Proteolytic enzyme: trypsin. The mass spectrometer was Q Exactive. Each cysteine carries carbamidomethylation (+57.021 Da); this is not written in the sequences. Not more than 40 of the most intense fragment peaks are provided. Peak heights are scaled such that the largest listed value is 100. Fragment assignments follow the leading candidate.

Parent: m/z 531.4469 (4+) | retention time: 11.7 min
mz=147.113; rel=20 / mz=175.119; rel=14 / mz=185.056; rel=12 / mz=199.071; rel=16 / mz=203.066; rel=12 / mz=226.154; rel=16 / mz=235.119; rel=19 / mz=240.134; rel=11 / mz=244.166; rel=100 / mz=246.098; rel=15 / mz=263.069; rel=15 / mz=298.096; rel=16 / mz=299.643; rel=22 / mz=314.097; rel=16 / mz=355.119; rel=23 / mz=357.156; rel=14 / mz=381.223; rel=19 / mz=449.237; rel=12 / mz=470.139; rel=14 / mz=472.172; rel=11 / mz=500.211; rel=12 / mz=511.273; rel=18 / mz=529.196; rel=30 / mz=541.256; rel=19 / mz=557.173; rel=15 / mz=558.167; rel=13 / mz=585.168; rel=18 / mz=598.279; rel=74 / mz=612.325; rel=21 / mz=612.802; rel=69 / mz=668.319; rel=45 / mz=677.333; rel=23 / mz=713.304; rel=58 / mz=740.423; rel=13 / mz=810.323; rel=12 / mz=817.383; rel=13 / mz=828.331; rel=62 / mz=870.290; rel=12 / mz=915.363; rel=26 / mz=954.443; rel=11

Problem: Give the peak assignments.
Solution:
m/z 147.113: y1
m/z 185.056: internal SD-H2O
m/z 199.071: b2-CH4SO
m/z 203.066: internal SD
m/z 226.154: y2-H2O
m/z 235.119: internal HP
m/z 244.166: y2
m/z 263.069: b2
m/z 298.096: internal CH
m/z 299.643: y5^2
m/z 314.097: b3-CH4SO
m/z 355.119: internal GCH
m/z 357.156: y6^2
m/z 381.223: y3
m/z 541.256: y4
m/z 558.167: b5-CH4SO
m/z 598.279: y5
m/z 713.304: y6
m/z 810.323: y7-H2O
m/z 828.331: y7
m/z 915.363: y8

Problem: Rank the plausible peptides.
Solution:
1. M(+15.99)DDEDDRNNSSDDGCHPK - 0.99

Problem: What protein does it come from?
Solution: Apextrin C-terminal domain-containing protein (MEDL_28642, A0A8S3S184), residues 186 to 203.

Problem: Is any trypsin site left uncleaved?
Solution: Count: 1. Location: after R7.

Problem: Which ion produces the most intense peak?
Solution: At m/z 244.166 the ion is y2, which denotes the last 2 residues (PK), charge 1+.